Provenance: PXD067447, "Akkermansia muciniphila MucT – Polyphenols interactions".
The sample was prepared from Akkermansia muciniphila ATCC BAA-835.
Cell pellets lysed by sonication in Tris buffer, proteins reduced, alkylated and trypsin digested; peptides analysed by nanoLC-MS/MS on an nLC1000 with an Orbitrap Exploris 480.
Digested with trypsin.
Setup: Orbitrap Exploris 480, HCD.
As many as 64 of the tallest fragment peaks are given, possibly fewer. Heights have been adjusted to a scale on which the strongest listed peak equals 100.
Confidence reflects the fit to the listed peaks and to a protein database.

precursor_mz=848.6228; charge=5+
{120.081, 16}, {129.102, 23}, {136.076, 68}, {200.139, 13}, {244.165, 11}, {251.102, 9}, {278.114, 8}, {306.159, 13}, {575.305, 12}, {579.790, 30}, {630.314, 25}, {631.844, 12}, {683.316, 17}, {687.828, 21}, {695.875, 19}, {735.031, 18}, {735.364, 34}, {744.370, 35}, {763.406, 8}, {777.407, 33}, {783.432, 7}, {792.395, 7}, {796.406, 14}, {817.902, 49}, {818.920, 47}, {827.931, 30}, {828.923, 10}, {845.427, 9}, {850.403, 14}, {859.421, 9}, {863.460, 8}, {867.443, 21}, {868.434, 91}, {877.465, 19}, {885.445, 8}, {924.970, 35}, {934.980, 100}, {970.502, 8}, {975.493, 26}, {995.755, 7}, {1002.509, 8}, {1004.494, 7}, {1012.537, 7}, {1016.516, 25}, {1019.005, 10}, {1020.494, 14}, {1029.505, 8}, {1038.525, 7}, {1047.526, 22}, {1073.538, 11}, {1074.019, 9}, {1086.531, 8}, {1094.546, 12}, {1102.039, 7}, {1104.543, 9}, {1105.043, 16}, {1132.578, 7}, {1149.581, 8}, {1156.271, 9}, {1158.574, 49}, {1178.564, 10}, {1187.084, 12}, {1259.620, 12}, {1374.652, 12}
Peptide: VAKGEAGGITQHIGAYTVDYNGSTLTFLDTPGHAIFTEMR - 99%
Modified residues: none | Chemical formula: C188H288N50O60S | Monoisotopic mass: 4238.0743 Da | Precursor mass error: +0.8 ppm | Backbone bonds with an ion: 25 of 39 | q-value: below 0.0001 | Stretches of unproven order: V1-I9, T10-Q11, G14-A15, P31-G32, F36-E38, M39-R40
Identified fragments: 120.081: Imm-F; 136.076: Imm-Y; 200.139: internal AK; 278.114: internal YN; 306.159: y2; 575.305: b12++; 579.790: y10++; 630.314: y11++; 631.844: b13++; 683.316: y5; 687.828: y12++; 695.875: b15++; 735.031: b22+++; 735.364: y13-H2O++; 744.370: y13++; 777.407: b16++; 783.432: b9; 796.406: y6; 817.902: y14++; 818.920: b17-H2O++; 827.931: b17++; 850.403: y7-NH3; 859.421: y15-H2O++; 867.443: y7; 868.434: y15++; 877.465: b18++; 924.970: y16++; 934.980: b19++; 975.493: y17++; 1004.494: y8; 1012.537: b11; 1016.516: b20++; 1019.005: y18++; 1038.525: y19-H2O++; 1047.526: y19++; 1073.538: b21++; 1102.039: b22++; 1104.543: y20++; 1105.043: y20++ isotope; 1132.578: b12-NH3; 1158.574: y10; 1187.084: b24-H2O++; 1259.620: y11; 1374.652: y12